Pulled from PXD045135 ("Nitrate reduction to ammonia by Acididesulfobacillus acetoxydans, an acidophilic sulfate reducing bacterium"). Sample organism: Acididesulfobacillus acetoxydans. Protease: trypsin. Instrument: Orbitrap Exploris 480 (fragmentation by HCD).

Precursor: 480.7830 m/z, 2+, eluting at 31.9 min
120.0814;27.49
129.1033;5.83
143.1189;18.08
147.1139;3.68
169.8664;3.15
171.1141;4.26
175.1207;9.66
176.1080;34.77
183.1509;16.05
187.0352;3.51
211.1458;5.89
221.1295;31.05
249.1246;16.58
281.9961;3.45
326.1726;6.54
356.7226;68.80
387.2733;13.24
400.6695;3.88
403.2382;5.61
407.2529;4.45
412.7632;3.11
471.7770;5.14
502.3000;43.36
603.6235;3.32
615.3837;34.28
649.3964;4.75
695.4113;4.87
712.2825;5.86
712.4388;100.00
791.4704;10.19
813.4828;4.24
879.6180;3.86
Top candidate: FTPLDLVR, probability 99%
Modifications: none; Molecular formula: C45H73N11O12; Intensity explained: 76%; Cleavages seen: 6 of 7; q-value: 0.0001; Protein: DNA polymerase I (polA, A0A8S0WPX1); Neutral mass: 959.551 Da
What each peak is: 175.1207: y1+; 387.2733: y3+; 502.3000: y4+; 615.3837: y5+; 712.4388: y6+; 356.7226: y6++; 813.4828: y7+; 249.1246: b2+; 695.4113: y6-NH3+; 221.1295: a2+; 471.7770: precursor-H2O++; 183.1509: int(PL-CO); 211.1458: int(PL); 326.1726: int(PLD); 120.0814: immonium F